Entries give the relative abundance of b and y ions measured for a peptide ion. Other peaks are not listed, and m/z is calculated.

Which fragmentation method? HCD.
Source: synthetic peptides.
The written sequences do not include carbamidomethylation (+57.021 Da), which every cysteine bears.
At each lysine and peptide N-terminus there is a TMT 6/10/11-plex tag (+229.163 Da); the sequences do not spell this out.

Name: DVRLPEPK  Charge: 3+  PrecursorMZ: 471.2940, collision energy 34
237.168:10 <y2^2+>
300.687:30 <b3^2+>
345.197:43 <b1>
350.216:5 <y4^2+>
357.229:6 <b4^2+>
376.276:7 <y1>
405.755:2 <b5^2+>
406.758:2 <y5^2+>
444.266:4 <b2>
470.277:47 <b6^2+>
473.328:81 <y2>
484.808:1 <y6^2+>
518.803:2 <b7^2+>
534.342:100 <y7^2+>
600.367:1 <b3>
602.371:4 <y3>
699.424:13 <y4>
812.508:3 <y5>
939.546:1 <b6>

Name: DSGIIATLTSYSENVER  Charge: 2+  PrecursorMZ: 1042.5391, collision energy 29
175.119:43 <y1>
345.197:61 <b1>
403.230:9 <y3>
432.229:13 <b2>
489.251:25 <b3>
517.273:33 <y4>
602.335:100 <b4>
715.419:89 <b5>
733.348:10 <y6>
786.456:61 <b6>
887.504:46 <b7>
983.443:12 <y8>
1000.588:38 <b8>
1084.491:42 <y9>
1101.635:13 <b9>
1197.575:33 <y10>
1298.622:51 <y11>
1369.659:97 <y12>
1482.743:70 <y13>
1567.805:15 <b13>
1652.849:13 <y15>
1739.881:40 <y16>
1780.917:10 <b15>
1909.959:16 <b16>

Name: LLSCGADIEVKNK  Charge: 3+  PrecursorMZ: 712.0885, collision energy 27
343.254:23 <b1>
376.276:14 <y1>
424.292:8 <y3^2+>
456.338:13 <b2>
473.826:31 <y4^2+>
490.319:9 <y2>
538.347:7 <y5^2+>
543.370:6 <b3>
594.889:100 <y6^2+>
652.403:7 <y7^2+>
687.922:4 <y8^2+>
703.401:9 <b4>
716.432:13 <y9^2+>
796.448:12 <y10^2+>
822.973:7 <b11^2+>
831.460:4 <b6>
839.964:23 <y11^2+>
847.577:6 <y3>
879.995:6 <b12^2+>
896.506:24 <y12^2+>
946.487:30 <b7>
946.645:2 <y4>
1188.613:4 <b9>

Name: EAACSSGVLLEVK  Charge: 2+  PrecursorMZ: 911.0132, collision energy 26
359.213:54 <b1>
376.276:100 <y1>
430.250:41 <b2>
475.344:90 <y2>
501.287:51 <b3>
604.387:57 <y3>
661.318:36 <b4>
717.471:41 <y4>
748.350:21 <b5>
830.555:62 <y5>
835.382:23 <b6>
892.403:23 <b7>
929.623:12 <y6>
986.645:24 <y7>
991.472:65 <b8>
1073.677:27 <y8>
1104.556:54 <b9>
1160.709:28 <y9>
1217.640:44 <b10>
1320.740:38 <y10>
1346.682:68 <b11>
1391.777:26 <y11>
1445.751:48 <b12>
1462.814:38 <y12>

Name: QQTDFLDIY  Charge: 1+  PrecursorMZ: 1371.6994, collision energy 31
358.229:15 <b1>
486.287:15 <b2>
587.335:8 <b3>
702.362:64 <b4>
849.430:35 <b5>
962.514:22 <b6>
1077.541:100 <b7>
1190.625:19 <b8>

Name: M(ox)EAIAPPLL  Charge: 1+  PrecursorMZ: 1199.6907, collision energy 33
245.186:2 <y2>
342.239:12 <y3>
377.206:7 <b1>
439.292:100 <y4>
506.248:15 <b2>
510.329:2 <y5>
577.285:46 <b3>
690.369:73 <b4>
761.406:100 <b5>
858.459:4 <b6>
1068.596:2 <b8>

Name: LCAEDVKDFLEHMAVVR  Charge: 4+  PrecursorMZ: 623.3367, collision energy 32
175.119:18 <y1>
274.187:5 <y2>
288.170:2 <y5^2+>
343.254:6 <b1>
356.700:64 <y6^2+>
373.256:11 <y3>
421.221:10 <y7^2+>
444.293:70 <y4>
477.763:6 <y8^2+>
503.285:9 <b2>
551.297:22 <y9^2+>
558.318:14 <y12^3+>
574.322:11 <b3>
575.333:87 <y5>
596.661:1 <y13^3+>
608.811:2 <y10^2+>
637.863:15 <b7^2+>
639.338:36 <b12^3+>
639.675:66 <y14^3+>
683.018:8 <b13^3+>
695.376:100 <b8^2+>
703.365:8 <b4>
706.697:8 <b14^3+>
712.392:43 <y6>
716.698:3 <y16^3+>
739.720:3 <b15^3+>
768.910:45 <b9^2+>
772.743:3 <b16^3+>
787.440:5 <y11^2+>
818.392:29 <b5>
825.452:31 <b10^2+>
836.974:2 <y12^2+>
841.435:26 <y7>
889.974:84 <b11^2+>
894.487:3 <y13^2+>
917.460:2 <b6>
954.519:7 <y8>
958.503:2 <b12^2+>
959.009:7 <y14^2+>
1074.543:1 <y16^2+>
1101.587:1 <y9>
1216.614:2 <y10>

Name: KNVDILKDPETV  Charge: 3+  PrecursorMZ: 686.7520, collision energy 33
219.134:7 <y2>
294.218:5 <b1^2+>
351.239:10 <b2^2+>
400.773:12 <b3^2+>
445.229:12 <y4>
458.287:100 <b4^2+>
514.829:17 <b5^2+>
560.256:2 <y5>
571.371:15 <b6^2+>
587.428:2 <b1>
750.000:7 <b7^2+>
807.513:17 <b8^2+>
915.566:5 <b4>
917.514:5 <y6>
920.561:2 <b10^2+>
1030.598:5 <y7>
1143.682:7 <y8>

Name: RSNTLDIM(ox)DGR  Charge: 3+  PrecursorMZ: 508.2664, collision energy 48
175.119:15 <y1>
193.639:6 <b1^2+>
232.140:100 <y2>
237.155:3 <b2^2+>
294.177:5 <b3^2+>
344.701:11 <b4^2+>
347.167:7 <y3>
386.271:2 <b1>
401.243:7 <b5^2+>
458.756:77 <b6^2+>
473.303:2 <b2>
494.203:1 <y4>
515.298:3 <b7^2+>
587.346:2 <b3>
688.394:2 <b4>
916.505:5 <b6>

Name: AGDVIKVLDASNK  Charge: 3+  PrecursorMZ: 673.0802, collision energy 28
301.207:3 <b1>
376.276:3 <y1>
473.256:20 <b3>
490.319:2 <y2>
521.837:9 <b6^2+>
571.371:18 <b7^2+>
577.351:6 <y3>
627.913:21 <b8^2+>
648.388:43 <y4>
685.426:100 <b9^2+>
720.945:7 <b10^2+>
723.458:2 <y9^2+>
763.415:9 <y5>
764.461:4 <b11^2+>
772.992:27 <y10^2+>
821.482:5 <b12^2+>
830.506:3 <y11^2+>
859.017:2 <y12^2+>
876.499:5 <y6>

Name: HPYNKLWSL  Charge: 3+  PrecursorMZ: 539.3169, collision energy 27
132.102:5 <y1>
219.134:24 <y2>
314.176:8 <b3^2+>
367.229:64 <b1>
371.198:8 <b4^2+>
405.213:7 <y3>
518.297:3 <y4>
549.827:35 <b5^2+>
606.369:100 <b6^2+>
625.361:15 <y8^2+>
627.345:1 <b3>
699.408:31 <b7^2+>
742.924:5 <b8^2+>
875.555:3 <y5>
989.598:5 <y6>

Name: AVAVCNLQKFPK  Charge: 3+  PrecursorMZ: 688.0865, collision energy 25
301.207:24 <b1>
376.276:9 <y1>
400.276:27 <b2>
471.313:15 <b3>
473.328:68 <y2>
489.331:21 <y4^2+>
553.360:21 <y5^2+>
570.381:20 <b4>
609.902:14 <y6^2+>
620.397:34 <y3>
721.931:76 <b9^2+>
746.939:26 <y8^2+>
795.466:100 <b10^2+>
796.473:39 <y9^2+>
831.992:55 <y10^2+>
843.992:5 <b11^2+>
844.455:17 <b6>
881.526:44 <y11^2+>
957.539:14 <b7>
977.655:13 <y4>
1105.713:7 <y5>

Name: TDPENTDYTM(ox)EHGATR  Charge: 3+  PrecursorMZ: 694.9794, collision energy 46
175.119:15 <y1>
271.146:8 <y5^2+>
276.167:3 <y2>
331.218:10 <b1>
347.204:4 <y3>
404.225:26 <y4>
446.245:100 <b2>
541.284:23 <y5>
543.298:14 <b3>
670.327:10 <y6>
672.340:29 <b4>
786.383:9 <b5>
887.431:2 <b6>
918.410:1 <y8>
1002.458:11 <b7>

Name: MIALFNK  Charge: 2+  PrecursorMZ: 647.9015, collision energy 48
361.211:100 <b1>
376.276:22 <y1>
474.295:60 <b2>
490.319:20 <y2>
545.332:64 <b3>
637.387:16 <y3>
658.416:17 <b4>
750.471:6 <y4>
805.484:3 <b5>
821.508:5 <y5>
934.592:2 <y6>